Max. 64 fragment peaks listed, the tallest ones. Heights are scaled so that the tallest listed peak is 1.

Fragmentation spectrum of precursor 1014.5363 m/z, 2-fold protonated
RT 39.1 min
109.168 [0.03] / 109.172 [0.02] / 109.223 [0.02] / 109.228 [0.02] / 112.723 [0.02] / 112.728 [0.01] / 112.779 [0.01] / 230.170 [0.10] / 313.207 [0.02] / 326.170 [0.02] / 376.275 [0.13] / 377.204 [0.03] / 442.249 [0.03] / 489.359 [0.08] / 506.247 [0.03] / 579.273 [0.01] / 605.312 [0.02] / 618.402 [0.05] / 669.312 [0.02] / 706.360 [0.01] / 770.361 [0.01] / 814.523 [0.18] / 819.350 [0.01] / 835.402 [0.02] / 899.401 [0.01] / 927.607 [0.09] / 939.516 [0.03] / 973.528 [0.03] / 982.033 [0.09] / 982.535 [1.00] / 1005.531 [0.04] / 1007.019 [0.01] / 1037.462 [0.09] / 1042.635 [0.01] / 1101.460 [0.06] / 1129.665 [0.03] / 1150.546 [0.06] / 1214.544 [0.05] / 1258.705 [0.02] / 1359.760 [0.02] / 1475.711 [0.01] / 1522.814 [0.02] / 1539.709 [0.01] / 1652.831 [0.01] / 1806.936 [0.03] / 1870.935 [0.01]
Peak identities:
- y1, 376.275
- y2, 489.359
- y3, 618.402
- y5, 814.523
- y6, 927.607
- y7, 1042.635
- y8, 1129.665
- y9, 1258.705
- y10, 1359.760
- y11, 1522.814
- b1, 377.204
- b2, 506.247
- b3, 669.312
- b4, 770.361
- b5, 899.401
- b7, 1101.460
- b8, 1214.544
- b11, 1539.709
- b2-64, 442.249
- b3-64, 605.312
- b4-64, 706.360
- b5-64, 835.402
- b7-64, 1037.462
- b8-64, 1150.546
- b11-64, 1475.711
- parent-64^2, 982.535
- parent-18^2, 1005.531
- DIP internal, 326.170
- whole tag, 230.170
Putative IDs:
1. (+229.16)-M(+15.99)EYTESDIPVEIK(+229.16), near certain
Molecular formula: C84[13C]8H148N16[15N]2O30S; Calculated monoisotopic mass: 2027.0539 Da; Precursor error: +2.1 ppm; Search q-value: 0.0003; From protein: Uncharacterized protein (DQK91_11690, A0A6P1ZI58); Taxon: Oceanidesulfovibrio marinus; Measured neutral mass: 2027.058 Da; Termini: one end was not made by the enzyme

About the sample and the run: The sample was obtained from Oceanidesulfovibrio marinus. The sample: run type: fraction series; strain: CS1; material: cells. Proteins were subjected to digestion with trypsin. Fragmentation was carried out by HCD, with Q Exactive Plus as the instrument.